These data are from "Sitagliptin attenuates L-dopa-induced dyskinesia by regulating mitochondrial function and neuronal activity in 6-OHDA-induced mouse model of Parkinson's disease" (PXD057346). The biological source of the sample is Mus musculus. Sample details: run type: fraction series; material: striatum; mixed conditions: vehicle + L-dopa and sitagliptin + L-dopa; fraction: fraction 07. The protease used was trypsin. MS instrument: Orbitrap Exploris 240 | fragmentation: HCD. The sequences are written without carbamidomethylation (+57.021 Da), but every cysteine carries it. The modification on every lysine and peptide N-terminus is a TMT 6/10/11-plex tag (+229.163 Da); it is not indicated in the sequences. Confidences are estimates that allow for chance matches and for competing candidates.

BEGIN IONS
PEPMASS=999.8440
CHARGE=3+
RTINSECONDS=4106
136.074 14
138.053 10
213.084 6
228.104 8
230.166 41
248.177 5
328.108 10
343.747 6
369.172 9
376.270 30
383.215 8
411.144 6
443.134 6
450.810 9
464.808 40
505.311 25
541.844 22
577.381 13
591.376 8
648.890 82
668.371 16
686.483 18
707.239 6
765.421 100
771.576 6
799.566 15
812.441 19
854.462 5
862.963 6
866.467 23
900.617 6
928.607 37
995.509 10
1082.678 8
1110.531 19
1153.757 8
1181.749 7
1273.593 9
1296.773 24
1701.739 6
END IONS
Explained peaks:
ion	m/z
y1	376.270
y2	505.311
y3	668.371
y4	765.421
y4(2+)	383.215
y5	866.467
y6	995.509
y7	1110.531
y8	1273.593
y12	1701.739
b2	686.483
b2(2+)	343.747
b3	799.566
b4	928.607
b4(2+)	464.808
b6	1082.678
b6(2+)	541.844
b7	1181.749
b7(2+)	591.376
b8	1296.773
b8(2+)	648.890
b11(2+)	812.441
b12(2+)	862.963
a3	771.576
a4	900.617
a7	1153.757
int(DP)	213.084
int(DPD)	328.108
int(PGVD)	369.172
int(DPDD)	443.134
int(PDDTYN[+0.9840])	707.239
imm(Y)	136.074
tag ion	230.166
Rank 1: VKIEPGVDPDDTYN[+0.9840]ETPYEK
Est. probability: 0.99
PTMs: deamidation on N14 | Formula: C126[13C]12H212N25[15N]3O45 | Precursor error: -12.4 ppm | Share of listed intensity explained: 92% | Backbone bonds with an ion: 15 of 19 | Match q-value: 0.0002 | Source protein: Aminopeptidase B (Rnpep, Q8VCT3) | Protein positions: 397-416 | Organism: Mus musculus | Neutral mass: 2996.510 Da | Residues the ladder does not order: V1-K2, P5-G6, P9-D11